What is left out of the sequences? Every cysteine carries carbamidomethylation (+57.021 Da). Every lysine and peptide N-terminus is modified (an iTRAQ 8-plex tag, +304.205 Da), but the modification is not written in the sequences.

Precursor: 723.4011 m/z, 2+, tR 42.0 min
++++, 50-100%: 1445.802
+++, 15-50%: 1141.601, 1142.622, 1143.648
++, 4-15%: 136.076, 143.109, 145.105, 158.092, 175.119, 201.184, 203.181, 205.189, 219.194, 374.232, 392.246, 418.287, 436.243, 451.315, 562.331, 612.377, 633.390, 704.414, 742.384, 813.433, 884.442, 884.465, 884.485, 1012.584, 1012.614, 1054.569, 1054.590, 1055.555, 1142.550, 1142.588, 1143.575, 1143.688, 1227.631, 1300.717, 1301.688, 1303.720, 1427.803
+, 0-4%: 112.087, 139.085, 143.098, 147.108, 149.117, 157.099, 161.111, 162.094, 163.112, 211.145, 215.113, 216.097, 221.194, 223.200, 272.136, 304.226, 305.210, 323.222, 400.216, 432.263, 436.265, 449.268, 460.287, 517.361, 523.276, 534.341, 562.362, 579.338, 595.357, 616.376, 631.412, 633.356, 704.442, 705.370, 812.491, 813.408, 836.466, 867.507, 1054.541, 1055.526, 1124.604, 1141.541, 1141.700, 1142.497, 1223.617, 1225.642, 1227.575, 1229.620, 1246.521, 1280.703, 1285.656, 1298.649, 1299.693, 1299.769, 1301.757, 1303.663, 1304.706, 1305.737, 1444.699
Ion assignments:
  175.119 y1
  432.263 y4
  742.384 y6
  813.433 y7
  884.465 y8
  1054.569 y10
  392.246 b1
  449.268 b2
  633.390 b4
  704.414 b5
  158.092 y1-NH3
  215.113 y2-NH3
  1445.802 prec
  112.087 imm(R-NH3)
  136.076 imm(Y)
Hits:
- SGLAAYFSLGR, probability 0.90
Monoisotopic mass: 1444.7981 Da | Error: -7.2 ppm | Intensity explained: 31% | Cleavages seen: 7 of 10 | Protein: MARVEL domain-containing protein (CMTM6, A0ABI7WZB0) | Location: 23-33

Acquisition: Taxon: Felis catus. Conditions of this sample: time: 7 days post-infection. Proteins were cut into peptides with trypsin. The experiment used TripleTOF 5600 as its mass spectrometer.